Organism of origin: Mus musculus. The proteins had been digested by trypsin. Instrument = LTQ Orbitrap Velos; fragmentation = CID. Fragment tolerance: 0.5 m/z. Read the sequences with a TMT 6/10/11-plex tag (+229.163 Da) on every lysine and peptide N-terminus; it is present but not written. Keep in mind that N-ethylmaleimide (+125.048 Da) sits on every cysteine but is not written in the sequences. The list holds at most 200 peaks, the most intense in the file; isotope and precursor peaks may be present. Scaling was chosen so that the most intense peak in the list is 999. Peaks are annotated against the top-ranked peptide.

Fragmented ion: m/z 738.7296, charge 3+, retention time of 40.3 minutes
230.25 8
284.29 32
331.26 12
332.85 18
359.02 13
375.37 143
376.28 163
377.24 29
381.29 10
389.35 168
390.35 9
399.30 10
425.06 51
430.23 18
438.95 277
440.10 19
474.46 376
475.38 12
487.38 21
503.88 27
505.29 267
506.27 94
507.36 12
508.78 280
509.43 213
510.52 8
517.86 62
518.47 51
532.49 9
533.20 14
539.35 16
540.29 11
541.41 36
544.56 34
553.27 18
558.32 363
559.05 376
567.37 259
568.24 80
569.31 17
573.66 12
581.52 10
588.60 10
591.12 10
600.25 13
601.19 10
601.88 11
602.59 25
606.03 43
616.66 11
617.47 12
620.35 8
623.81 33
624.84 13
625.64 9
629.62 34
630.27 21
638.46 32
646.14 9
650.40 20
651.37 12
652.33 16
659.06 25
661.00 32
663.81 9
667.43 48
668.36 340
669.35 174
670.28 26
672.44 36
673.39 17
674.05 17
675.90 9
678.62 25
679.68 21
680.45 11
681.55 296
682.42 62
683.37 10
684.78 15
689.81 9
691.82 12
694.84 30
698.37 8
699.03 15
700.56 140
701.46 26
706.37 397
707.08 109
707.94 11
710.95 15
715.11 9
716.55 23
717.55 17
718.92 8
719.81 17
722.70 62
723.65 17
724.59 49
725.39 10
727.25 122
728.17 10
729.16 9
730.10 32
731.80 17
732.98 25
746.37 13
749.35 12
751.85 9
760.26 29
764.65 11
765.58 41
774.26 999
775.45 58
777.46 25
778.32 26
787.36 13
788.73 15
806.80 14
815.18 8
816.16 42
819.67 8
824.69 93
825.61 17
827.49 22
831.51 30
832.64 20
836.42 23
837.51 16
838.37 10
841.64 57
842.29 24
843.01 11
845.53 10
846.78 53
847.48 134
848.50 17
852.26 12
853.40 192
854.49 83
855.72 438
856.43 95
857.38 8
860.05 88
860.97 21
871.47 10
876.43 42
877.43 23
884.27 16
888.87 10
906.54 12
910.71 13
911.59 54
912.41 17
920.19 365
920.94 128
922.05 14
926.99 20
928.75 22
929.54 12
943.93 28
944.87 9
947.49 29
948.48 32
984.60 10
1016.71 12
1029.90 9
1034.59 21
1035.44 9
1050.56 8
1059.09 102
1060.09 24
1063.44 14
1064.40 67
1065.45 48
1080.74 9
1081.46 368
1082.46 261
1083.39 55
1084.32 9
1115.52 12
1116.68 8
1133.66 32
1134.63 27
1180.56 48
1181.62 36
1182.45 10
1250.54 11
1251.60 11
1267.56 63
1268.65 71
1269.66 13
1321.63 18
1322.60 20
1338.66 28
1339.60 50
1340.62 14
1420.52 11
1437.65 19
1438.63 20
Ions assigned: [(376.28, "y1"), (377.24, "y1 iso1"), (389.35, "b5++"), (438.95, "b6++"), (474.46, "b7++"), (487.38, "y2-H2O"), (505.29, "y2"), (506.27, "y2 iso1"), (508.78, "b8-H2O++"), (517.86, "b8++"), (558.32, "b9-H2O++"), (567.37, "b3 or b9++"), (650.40, "y3-H2O"), (668.36, "y3"), (669.35, "y3 iso1"), (681.55, "b10++"), (774.26, "b12++"), (777.46, "b5"), (824.69, "y12++"), (836.42, "y5-NH3"), (837.51, "y5-NH3 iso1"), (853.40, "y5"), (854.49, "y5 iso1"), (855.72, "b13++"), (876.43, "b6"), (877.43, "b6 iso1"), (920.19, "b14++"), (947.49, "b7"), (1034.59, "b8"), (1035.44, "b8 iso1"), (1081.46, "y6"), (1082.46, "y6 iso1"), (1133.66, "b9"), (1134.63, "b9 iso1"), (1180.56, "y7"), (1181.62, "y7 iso1"), (1267.56, "y8"), (1338.66, "y9")]
Plausible peptides: {"EAHPLVASVCNAYEK": "99%"}
Modifications: only the fixed ones; Calculated monoisotopic mass: 2213.1556 Da; Source protein: Perilipin-1 (Plin1, Q8CGN5); Position in protein: 46-60; Order not fixed by the main ion series: E1-H3, P4-L5, N11-A12